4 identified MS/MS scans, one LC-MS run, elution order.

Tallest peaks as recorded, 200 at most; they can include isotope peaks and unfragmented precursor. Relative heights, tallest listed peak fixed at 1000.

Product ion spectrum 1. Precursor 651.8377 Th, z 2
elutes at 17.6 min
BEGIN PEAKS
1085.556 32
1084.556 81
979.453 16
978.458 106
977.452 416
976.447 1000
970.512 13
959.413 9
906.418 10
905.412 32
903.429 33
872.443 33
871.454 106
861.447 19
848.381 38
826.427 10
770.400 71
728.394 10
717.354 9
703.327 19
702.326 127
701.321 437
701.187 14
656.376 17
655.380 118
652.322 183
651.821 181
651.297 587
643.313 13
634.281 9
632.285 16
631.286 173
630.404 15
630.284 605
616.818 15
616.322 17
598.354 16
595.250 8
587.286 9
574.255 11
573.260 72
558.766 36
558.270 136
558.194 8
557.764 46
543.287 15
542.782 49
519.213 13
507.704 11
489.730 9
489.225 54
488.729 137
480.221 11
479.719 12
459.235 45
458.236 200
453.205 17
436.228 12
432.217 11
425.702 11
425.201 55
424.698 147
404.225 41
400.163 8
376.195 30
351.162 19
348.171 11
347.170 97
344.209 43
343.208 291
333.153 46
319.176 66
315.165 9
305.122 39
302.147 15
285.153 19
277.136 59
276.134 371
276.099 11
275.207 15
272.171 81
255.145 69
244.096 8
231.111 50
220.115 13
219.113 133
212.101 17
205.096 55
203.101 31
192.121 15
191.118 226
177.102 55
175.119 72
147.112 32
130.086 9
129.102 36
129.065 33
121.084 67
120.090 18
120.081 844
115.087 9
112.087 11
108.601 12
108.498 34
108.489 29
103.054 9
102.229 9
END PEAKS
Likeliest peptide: AFGGVTN(deam)GPPEKK - firm
Fragment ions: y1 +K at 147.112; y2 +K at 275.207; y5 +PPE at 598.354; y6 +G at 655.380; y7 +N(deam) at 770.400; y8 +T at 871.454; y8++ at 436.228; y9 +V at 970.512; y11 +GG at 1084.556; y11++ at 542.782; y12++ +F at 616.322; b2 +AF at 219.113; b3 +G at 276.134; b4 +G at 333.153; b5 +V at 432.217; y1-H2O at 129.102; y1-NH3 at 130.086; b7-H2O at 630.284; a2 at 191.118; a5 at 404.225; precursor-NH3++ at 643.313; FG-CO internal at 177.102; FG internal at 205.096; GGVT internal at 315.165; imm(F) at 120.081; imm(F) isotope at 121.084; a2 isotope at 192.121; b2 isotope at 220.115; b3 isotope at 277.136; y11++ isotope at 543.287; b7-H2O isotope at 631.286; b7-H2O 2nd isotope at 632.285; y11 isotope at 1085.556

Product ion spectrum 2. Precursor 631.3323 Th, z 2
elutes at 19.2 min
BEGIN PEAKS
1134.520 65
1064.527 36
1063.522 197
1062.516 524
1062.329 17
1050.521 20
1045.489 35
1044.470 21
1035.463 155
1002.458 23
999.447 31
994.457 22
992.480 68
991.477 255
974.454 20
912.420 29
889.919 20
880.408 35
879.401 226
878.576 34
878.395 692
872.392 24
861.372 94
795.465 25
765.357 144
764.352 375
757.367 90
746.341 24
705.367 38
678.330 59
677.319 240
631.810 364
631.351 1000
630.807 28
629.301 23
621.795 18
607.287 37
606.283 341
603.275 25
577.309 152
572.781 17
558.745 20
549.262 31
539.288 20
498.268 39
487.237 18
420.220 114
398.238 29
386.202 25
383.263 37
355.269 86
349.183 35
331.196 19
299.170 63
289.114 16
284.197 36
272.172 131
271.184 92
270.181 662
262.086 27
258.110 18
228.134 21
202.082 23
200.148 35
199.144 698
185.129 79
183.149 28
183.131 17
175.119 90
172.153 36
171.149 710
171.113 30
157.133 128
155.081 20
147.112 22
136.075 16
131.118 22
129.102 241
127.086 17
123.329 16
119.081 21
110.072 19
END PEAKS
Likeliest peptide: VVALNSAGEASSR as its M+1 isotope - firm
Fragment ions: y1 +R at 175.119; y3 +SS at 349.183; y4 +A at 420.220; y5 +E at 549.262; y6 +G at 606.283; y7 +A at 677.319; y8 +S at 764.352; y9 +N at 878.395; y10 +L at 991.477; y11 +A at 1062.516; b2 +VV at 199.144; b3 +A at 270.181; b4 +L at 383.263; y8-H2O at 746.341; y9-NH3 at 861.372; y10-NH3 at 974.454; y10-H2O++ at 487.237; y11-NH3 at 1045.489; y12-NH3++ at 572.781; a2 at 171.149; a4 at 355.269; AL-CO internal at 157.133; VA internal at 171.113; AL internal at 185.129; NS internal at 202.082; LN internal at 228.134; AGE internal at 258.110; VAL internal at 284.197; ALN internal at 299.170; ALNS internal at 386.202; VALN internal at 398.238; a2 isotope at 172.153; b2 isotope at 200.148; b3 isotope at 271.184; y6 isotope at 607.287; y8 isotope at 765.357; y9 isotope at 879.401; y9 2nd isotope at 880.408; y10 isotope at 992.480; y11 isotope at 1063.522; y11 2nd isotope at 1064.527

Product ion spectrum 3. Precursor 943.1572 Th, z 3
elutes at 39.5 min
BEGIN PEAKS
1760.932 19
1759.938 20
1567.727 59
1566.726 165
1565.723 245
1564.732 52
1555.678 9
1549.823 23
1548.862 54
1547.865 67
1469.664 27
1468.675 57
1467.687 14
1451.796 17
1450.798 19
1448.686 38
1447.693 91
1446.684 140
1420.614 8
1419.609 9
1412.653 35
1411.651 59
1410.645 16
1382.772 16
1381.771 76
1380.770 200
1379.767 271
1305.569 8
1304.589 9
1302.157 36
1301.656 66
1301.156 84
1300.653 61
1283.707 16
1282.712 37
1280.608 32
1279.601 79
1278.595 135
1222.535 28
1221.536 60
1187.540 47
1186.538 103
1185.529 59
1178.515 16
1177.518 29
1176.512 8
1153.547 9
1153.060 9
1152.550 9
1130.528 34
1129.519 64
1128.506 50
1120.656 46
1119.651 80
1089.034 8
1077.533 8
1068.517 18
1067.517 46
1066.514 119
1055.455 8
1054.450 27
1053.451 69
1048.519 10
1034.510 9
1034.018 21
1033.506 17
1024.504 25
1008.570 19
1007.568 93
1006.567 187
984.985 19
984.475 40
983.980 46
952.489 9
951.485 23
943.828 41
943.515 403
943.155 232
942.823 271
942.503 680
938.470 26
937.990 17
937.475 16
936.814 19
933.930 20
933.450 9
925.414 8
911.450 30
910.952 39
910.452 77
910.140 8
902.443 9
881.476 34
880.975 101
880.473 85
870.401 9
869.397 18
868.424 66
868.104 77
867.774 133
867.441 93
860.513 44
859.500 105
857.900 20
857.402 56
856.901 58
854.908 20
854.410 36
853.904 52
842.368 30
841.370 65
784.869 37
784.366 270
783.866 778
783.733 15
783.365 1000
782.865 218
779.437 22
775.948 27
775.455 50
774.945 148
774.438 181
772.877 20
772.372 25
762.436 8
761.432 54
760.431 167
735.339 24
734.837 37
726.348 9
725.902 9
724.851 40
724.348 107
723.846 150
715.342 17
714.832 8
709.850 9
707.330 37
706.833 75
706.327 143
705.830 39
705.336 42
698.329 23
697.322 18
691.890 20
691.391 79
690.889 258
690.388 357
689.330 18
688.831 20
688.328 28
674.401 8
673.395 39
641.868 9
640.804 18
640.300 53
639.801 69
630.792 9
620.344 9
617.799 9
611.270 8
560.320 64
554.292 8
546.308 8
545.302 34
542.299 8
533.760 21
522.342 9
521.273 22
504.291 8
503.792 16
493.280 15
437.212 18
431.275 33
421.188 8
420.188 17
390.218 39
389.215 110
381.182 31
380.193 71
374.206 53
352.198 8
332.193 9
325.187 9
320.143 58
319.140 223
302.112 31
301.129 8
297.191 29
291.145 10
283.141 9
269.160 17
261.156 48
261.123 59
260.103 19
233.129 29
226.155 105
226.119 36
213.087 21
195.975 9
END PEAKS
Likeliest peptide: PKPAKQEGDDPDPAPYLFVSLEQKR as its M+2 isotope - firm
Fragment ions: y3 +QKR at 431.275; y4 +E at 560.320; y5 +L at 673.395; y6 +S at 760.431; y7 +V at 859.500; y8 +F at 1006.567; y8++ at 503.792; y9 +L at 1119.651; y10 +Y at 1282.712; y11 +P at 1379.767; y11++ at 690.388; y12 +A at 1450.798; y12++ at 725.902; y13 +P at 1547.865; y13++ at 774.438; y15 +PD at 1759.938; y15++ at 880.473; y16++ +D at 937.990; y20++ at 1152.550; y23++ +PAK at 1300.653; y23+++ at 867.441; y24+++ +K at 910.140; b2 +PK at 226.155; b5 +PAK at 522.342; b7 +QE at 779.437; b9 +GD at 951.485; b10 +D at 1066.514; b10++ at 533.760; b12 +PD at 1278.595; b12++ at 639.801; b13++ +P at 688.328; b14 +A at 1446.684; b14++ at 723.846; b15++ +P at 772.372; b16++ +Y at 853.904; b17++ +L at 910.452; b18++ +F at 983.980; b19++ +V at 1033.506; y4-H2O at 542.299; b12-H2O++ at 630.792; b19-H2O++ at 1024.504; precursor-NH3+++ at 936.814; DP internal at 213.087; PY-CO internal at 233.129; PY internal at 261.123; KPA internal at 297.191; PYL internal at 374.206; PYLF internal at 521.273; PAKQE internal at 554.292; PYLFV internal at 620.344; y8++ isotope at 504.291; b12++ isotope at 640.300; b12++ 2nd isotope at 640.804; y5 isotope at 674.401; b13++ isotope at 688.831; b13++ 2nd isotope at 689.330; y11++ isotope at 690.889; y11++ 2nd isotope at 691.391; y11++ 3rd isotope at 691.890; b14++ isotope at 724.348; b14++ 2nd isotope at 724.851; y6 isotope at 761.432; y6 2nd isotope at 762.436; b15++ isotope at 772.877; y13++ isotope at 774.945; b16++ isotope at 854.410; b16++ 2nd isotope at 854.908; y23+++ isotope at 867.774; y23+++ 2nd isotope at 868.104; y15++ isotope at 880.975; y15++ 2nd isotope at 881.476; b17++ isotope at 910.952; b17++ 2nd isotope at 911.450; b9 isotope at 952.489; b18++ isotope at 984.475; b18++ 2nd isotope at 984.985; y8 isotope at 1007.568; y8 2nd isotope at 1008.570; b10 isotope at 1067.517; b10 2nd isotope at 1068.517; y9 isotope at 1120.656; y20++ isotope at 1153.060; b12 isotope at 1279.601; b12 2nd isotope at 1280.608; y10 isotope at 1283.707; y23++ isotope at 1301.156; y23++ 2nd isotope at 1301.656; y23++ 3rd isotope at 1302.157; y11 isotope at 1380.770; y11 2nd isotope at 1381.771; y11 3rd isotope at 1382.772; b14 isotope at 1447.693; b14 2nd isotope at 1448.686; y12 isotope at 1451.796; y13 isotope at 1548.862; y15 isotope at 1760.932

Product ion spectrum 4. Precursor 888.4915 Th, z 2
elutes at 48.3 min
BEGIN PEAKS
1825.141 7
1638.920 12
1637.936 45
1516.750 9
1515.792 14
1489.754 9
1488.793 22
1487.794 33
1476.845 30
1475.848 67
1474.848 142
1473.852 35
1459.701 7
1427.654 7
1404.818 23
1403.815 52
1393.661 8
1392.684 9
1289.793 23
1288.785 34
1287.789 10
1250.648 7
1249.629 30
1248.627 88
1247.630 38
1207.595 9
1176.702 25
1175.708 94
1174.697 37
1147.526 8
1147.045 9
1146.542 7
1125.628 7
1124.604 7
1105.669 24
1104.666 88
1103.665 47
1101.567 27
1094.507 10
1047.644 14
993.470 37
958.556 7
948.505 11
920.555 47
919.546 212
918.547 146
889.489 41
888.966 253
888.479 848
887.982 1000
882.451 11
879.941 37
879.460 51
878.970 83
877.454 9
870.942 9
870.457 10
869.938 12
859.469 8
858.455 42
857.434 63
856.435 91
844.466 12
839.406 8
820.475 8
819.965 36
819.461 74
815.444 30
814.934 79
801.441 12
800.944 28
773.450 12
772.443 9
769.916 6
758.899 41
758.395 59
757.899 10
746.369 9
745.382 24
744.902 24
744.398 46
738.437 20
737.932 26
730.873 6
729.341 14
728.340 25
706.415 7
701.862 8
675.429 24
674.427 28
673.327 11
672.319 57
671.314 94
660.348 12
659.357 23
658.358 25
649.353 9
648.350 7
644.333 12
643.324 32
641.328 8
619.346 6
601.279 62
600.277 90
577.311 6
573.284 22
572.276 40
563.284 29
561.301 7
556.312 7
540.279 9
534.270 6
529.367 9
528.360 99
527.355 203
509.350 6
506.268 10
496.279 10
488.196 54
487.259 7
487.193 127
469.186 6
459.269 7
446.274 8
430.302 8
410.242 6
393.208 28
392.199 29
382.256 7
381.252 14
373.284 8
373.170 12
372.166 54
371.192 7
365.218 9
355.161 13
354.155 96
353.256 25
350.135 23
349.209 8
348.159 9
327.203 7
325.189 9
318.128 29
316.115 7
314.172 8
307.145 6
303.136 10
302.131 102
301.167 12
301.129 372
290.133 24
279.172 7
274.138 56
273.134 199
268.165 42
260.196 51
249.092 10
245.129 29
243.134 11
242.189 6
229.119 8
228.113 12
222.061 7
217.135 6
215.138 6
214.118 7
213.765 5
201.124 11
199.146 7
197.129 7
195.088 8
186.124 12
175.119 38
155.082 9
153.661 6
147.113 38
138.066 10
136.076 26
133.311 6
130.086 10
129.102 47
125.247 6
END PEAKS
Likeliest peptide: HYADLAGKPFFPGLIK as its M+2 isotope - firm
Fragment ions: y1 +K at 147.113; y2 +I at 260.196; y3 +L at 373.284; y4 +G at 430.302; y5 +P at 527.355; y6 +F at 674.427; y8 +PF at 918.547; y10 +GK at 1103.665; y11 +A at 1174.697; y12 +L at 1287.789; y14 +AD at 1473.852; b2 +HY at 301.129; b3 +A at 372.166; b4 +D at 487.193; b5 +L at 600.277; b6 +A at 671.314; b7 +G at 728.340; b8 +K at 856.435; b11 +PFF at 1247.630; b14++ +PGL at 757.899; y1-H2O at 129.102; y1-NH3 at 130.086; y2-H2O at 242.189; b3-H2O at 354.155; b4-H2O at 469.186; b8-NH3 at 839.406; a2 at 273.134; a6 at 643.324; precursor-NH3++ at 878.970; PG internal at 155.082; GK internal at 186.124; DL-CO internal at 201.124; PF-CO internal at 217.135; DL internal at 229.119; PF internal at 245.129; PGL internal at 268.165; YAD internal at 350.135; ADLA internal at 371.192; PGLI internal at 381.252; PFF internal at 392.199; PFFPGL internal at 659.357; imm(Y) at 136.076; a2 isotope at 274.138; b2 isotope at 302.131; b2 2nd isotope at 303.136; b3-H2O isotope at 355.161; b3 isotope at 373.170; PGLI internal isotope at 382.256; b4 isotope at 488.196; y5 isotope at 528.360; y5 2nd isotope at 529.367; b5 isotope at 601.279; a6 isotope at 644.333; b6 isotope at 672.319; b6 2nd isotope at 673.327; y6 isotope at 675.429; b7 isotope at 729.341; b14++ isotope at 758.395; b14++ 2nd isotope at 758.899; b8 isotope at 857.434; y8 isotope at 919.546; y8 2nd isotope at 920.555; y10 isotope at 1104.666; y10 2nd isotope at 1105.669; y11 isotope at 1175.708; y11 2nd isotope at 1176.702; b11 isotope at 1248.627; b11 2nd isotope at 1249.629; y12 isotope at 1288.785; y12 2nd isotope at 1289.793; y14 isotope at 1474.848; y14 2nd isotope at 1475.848; y14 3rd isotope at 1476.845

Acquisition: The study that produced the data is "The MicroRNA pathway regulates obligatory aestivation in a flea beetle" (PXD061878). The sample analysed here came from Psylliodes chrysocephalus. Experimental condition: material: whole body, adult females (pool of 4). Protein digestion was performed with trypsin. The peptide ions were fragmented by HCD; the mass spectrometer was Q Exactive.